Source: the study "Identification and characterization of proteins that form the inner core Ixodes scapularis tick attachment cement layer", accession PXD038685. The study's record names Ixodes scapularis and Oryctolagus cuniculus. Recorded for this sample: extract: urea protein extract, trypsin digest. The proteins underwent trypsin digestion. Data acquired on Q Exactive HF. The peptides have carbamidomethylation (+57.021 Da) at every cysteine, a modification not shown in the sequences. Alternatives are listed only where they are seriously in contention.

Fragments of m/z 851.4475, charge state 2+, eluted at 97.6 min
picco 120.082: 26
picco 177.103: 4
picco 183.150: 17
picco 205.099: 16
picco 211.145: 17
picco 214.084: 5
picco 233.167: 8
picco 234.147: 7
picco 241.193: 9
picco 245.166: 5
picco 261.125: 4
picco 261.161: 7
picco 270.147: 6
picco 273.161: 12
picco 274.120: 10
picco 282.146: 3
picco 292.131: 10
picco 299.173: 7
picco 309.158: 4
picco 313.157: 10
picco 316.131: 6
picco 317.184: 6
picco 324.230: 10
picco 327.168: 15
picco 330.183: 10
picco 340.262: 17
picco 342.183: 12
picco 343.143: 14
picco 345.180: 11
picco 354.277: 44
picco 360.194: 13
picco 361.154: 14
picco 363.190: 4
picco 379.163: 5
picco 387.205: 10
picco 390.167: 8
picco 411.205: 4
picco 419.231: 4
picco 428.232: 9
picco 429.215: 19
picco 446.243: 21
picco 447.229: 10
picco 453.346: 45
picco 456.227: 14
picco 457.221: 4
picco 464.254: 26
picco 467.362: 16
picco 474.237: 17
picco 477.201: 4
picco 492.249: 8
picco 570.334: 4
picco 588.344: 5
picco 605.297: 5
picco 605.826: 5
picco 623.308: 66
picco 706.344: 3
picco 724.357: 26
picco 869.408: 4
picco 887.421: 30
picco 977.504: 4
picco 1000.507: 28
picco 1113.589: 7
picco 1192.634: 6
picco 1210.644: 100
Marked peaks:
| m/z | ion |
|---|---|
| 234.147 | y2 |
| 363.190 | y3 |
| 623.308 | y5 |
| 724.357 | y6 |
| 887.421 | y7 |
| 1000.507 | y8 |
| 1113.589 | y9 |
| 1210.644 | y10 |
| 605.826 | y10(2+) |
| 205.099 | b2 |
| 292.131 | b3 |
| 379.163 | b4 |
| 492.249 | b5 |
| 345.180 | y3-18 |
| 605.297 | y5-18 |
| 706.344 | y6-18 |
| 869.408 | y7-18 |
| 1192.634 | y10-18 |
| 274.120 | b3-18 |
| 361.154 | b4-18 |
| 474.237 | b5-18 |
| 177.103 | a2 |
| 464.254 | a5 |
| 183.150 | internal-LP-28 |
| 211.145 | internal-LP |
| 261.125 | internal-PY |
| 324.230 | internal-LPI |
| 390.167 | internal-PYE |
| 477.201 | internal-PYES |
| 588.344 | internal-PIIYT |
| 120.082 | imm. F |
Top hit: FGSSLPIIYTPYESK, firm, 99%
Modifications: none
Calculated mass: 1700.8661 Da
Precursor error: +8.4 ppm
Bond coverage: 11 of 14
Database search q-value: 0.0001
Protein: Vitellogenin domain-containing protein (IscW_ISCW004526, B7PH02)
Organism: Ixodes scapularis
Precursor neutral mass: 1700.880 Da
Stretches of unproven order: F1-G2, P11-Y12, S14-K15